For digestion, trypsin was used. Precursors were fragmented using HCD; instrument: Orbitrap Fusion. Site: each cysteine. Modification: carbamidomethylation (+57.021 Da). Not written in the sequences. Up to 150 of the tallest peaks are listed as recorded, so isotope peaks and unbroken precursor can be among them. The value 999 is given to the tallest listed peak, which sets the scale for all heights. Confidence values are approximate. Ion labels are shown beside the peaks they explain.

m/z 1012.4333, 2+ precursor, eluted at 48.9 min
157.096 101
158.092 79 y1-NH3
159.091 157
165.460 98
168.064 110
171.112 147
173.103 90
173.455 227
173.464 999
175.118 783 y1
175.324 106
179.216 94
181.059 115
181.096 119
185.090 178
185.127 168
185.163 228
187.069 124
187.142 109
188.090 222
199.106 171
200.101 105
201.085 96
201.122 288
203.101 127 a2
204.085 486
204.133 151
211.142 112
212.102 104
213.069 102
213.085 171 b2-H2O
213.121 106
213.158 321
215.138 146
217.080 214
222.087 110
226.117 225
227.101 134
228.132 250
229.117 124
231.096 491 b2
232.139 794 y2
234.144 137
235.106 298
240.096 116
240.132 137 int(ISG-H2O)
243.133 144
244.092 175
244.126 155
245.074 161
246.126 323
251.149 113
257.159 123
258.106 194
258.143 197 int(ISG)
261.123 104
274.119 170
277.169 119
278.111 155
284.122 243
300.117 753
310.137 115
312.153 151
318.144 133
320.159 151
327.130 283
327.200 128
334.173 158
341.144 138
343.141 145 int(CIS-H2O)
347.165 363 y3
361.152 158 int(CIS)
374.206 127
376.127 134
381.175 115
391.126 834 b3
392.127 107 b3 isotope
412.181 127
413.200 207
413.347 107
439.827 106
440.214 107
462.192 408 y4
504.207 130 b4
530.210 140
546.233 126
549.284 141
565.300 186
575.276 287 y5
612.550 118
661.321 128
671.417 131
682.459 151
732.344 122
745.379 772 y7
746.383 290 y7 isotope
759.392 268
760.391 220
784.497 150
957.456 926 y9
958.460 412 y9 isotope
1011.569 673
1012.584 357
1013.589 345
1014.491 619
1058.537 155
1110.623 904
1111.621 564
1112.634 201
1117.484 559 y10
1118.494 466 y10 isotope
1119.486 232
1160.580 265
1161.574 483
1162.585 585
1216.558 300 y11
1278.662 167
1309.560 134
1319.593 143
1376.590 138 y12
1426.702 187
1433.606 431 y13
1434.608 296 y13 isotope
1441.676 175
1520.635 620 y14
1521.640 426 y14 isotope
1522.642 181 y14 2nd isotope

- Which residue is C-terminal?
  Arginine (R).

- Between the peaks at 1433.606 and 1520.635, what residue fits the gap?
  Difference 87.029, in line with serine (S) (residue mass 87.032).

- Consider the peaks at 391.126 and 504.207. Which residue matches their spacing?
  They sit 113.081 apart, and that matches leucine or isoleucine (L/I) (residue mass 113.084).

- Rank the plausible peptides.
  TECISGCVCPDGLLDDGR, secure